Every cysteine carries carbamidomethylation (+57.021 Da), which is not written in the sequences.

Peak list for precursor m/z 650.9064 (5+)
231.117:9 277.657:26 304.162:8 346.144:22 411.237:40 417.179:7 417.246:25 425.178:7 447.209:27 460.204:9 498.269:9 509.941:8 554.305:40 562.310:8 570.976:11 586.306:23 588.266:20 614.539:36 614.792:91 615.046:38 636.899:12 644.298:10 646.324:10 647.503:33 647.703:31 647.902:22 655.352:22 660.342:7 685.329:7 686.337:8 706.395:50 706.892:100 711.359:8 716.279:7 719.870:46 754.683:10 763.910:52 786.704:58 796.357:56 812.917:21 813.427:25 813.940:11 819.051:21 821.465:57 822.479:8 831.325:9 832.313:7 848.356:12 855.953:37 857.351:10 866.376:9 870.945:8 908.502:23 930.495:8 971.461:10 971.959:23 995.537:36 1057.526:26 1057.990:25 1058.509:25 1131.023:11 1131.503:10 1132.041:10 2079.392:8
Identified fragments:
- 304.162: y2
- 417.246: y3
- 554.305: y4
- 277.657: y4++
- 821.465: y7
- 411.237: y7++
- 908.502: y8
- 995.537: y9
- 498.269: y9++
- 562.310: y10++
- 655.352: y12++
- 719.870: y13++
- 812.917: y15++
- 971.461: y18++
- 1131.023: y21++
- 786.704: y22+++
- 819.051: y23+++
- 425.178: b4
- 796.357: b7
- 447.209: b8++
- 857.351: b16++
- 706.395: y6-H2O
- 711.359: y13-NH3++
- 848.356: b16-H2O++
- 647.503: precursor-NH3^5
- 417.179: int PFGD
- 460.204: int SEKD
- 647.703: precursor-NH3^5 isotope
- 647.902: precursor-NH3^5 2nd isotope
Sequence: AHSEKDQPPFGDSDDSVEADKSSPGIHLER [99%]
Theoretical neutral mass: 3249.4810 Da | Share of listed intensity explained: 50% | Bond coverage: 16 of 29 | Protein match: Mediator of DNA damage checkpoint protein 1 (MDC1, Q14676) | Position in protein: 483-512 | Neutral mass: 3249.496 Da

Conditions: Taxonomy: Homo sapiens. Sample conditions: treatment: SP1 motif DNA; method: label-free; reduction/alkylation: TCEP and MMTS. Protein digestion was performed with trypsin. The peptide ions were fragmented by HCD.